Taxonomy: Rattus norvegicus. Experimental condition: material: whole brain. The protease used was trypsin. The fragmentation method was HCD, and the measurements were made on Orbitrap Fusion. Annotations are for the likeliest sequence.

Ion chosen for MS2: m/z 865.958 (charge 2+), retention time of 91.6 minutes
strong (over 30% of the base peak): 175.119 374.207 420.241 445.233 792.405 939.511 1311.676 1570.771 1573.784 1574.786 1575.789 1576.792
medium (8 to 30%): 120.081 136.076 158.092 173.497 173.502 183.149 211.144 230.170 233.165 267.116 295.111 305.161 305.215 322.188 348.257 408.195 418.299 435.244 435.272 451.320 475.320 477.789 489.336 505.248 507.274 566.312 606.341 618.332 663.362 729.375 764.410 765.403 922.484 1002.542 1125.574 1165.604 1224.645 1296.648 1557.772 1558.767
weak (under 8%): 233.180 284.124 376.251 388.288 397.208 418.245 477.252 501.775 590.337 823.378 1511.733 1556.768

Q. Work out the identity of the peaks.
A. 939.51 = y7, 1311.68 = y11, 175.12 = y1, 792.41 = b5, 420.24 = b1, 374.21 = internal PLY, 507.27 = b2, 211.14 = internal PL, 136.08 = imm(Y), 1002.54 = b7, 305.16 = y2-NH3, 505.25 = internal PLYM, 120.08 = imm(F), 305.22 = tag ion, 663.36 = b4, 1125.57 = y9, 183.15 = internal PL-CO, 606.34 = b3, 729.38 = y5, 922.48 = y7-NH3, 1224.65 = y10, 435.27 = y3, 764.41 = a5, 618.33 = internal PLYML, 322.19 = y2, 408.20 = internal LYM, 267.12 = internal YM-CO, 765.40 = internal PLYMLF, 1296.65 = b9, 1165.60 = b8, 566.31 = y4, 158.09 = y1-NH3, 295.11 = internal YM, 284.12 = internal GEP, 397.21 = internal GEPL, 418.25 = y3-NH3

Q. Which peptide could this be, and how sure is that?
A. (+304.21)-DSVGEPLYMLFR
Confidence: secure

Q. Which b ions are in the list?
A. b1, b2, b3, b4, b5, b7, b8 and b9.

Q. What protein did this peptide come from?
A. Plexin-B1 (Plxnb1, D3ZDX5), residues 1687 to 1698.

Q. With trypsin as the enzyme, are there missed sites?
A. There are none.

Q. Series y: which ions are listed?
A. y1, y2, y3, y4, y5, y7, y9, y10 and y11.